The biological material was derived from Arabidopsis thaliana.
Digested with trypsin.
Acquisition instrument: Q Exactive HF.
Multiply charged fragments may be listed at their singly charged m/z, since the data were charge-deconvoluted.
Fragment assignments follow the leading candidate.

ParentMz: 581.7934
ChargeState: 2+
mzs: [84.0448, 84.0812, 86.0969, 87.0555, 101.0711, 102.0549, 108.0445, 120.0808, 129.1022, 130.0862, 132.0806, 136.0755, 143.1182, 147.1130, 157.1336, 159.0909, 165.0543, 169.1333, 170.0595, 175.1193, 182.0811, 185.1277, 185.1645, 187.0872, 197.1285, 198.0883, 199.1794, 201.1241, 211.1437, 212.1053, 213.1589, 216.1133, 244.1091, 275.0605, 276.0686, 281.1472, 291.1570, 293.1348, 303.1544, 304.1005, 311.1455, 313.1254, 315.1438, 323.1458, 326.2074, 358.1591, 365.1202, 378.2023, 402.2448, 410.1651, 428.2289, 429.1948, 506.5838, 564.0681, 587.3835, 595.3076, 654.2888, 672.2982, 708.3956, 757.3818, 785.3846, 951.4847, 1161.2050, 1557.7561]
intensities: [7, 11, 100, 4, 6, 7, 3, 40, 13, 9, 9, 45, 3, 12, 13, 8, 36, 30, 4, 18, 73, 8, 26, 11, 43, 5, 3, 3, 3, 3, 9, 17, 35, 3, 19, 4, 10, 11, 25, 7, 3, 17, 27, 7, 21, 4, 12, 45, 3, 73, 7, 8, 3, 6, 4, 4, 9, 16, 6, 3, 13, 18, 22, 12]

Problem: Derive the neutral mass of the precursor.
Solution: 1161.572 Da, from (m/z − 1.00728) × 2.

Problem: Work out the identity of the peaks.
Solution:
| m/z | ion |
|---|---|
| 182.0811 | y(1) |
| 281.1472 | y(2) |
| 378.2023 | y(3) |
| 244.1091 | b(2) |
| 315.1438 | b(3) |
| 428.2289 | b(4) |
| 672.2982 | b(6) |
| 785.3846 | b(7) |
| 654.2888 | b(6)-H2O |
| 216.1133 | a(2) |
| 358.1591 | int(LED) |
| 429.1948 | int(ALED) |
| 84.0448 | immonium E-H2O |
| 86.0969 | immonium L/I |
| 102.0549 | immonium E |
| 136.0755 | immonium Y |
| 159.0909 | immonium W |

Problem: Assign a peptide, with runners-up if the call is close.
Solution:
1. GWALEDLPVY | confident

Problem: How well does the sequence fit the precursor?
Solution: Error +1.4 ppm vs. calculated m/z 581.7926.

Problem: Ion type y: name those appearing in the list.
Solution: y1, y2 and y3.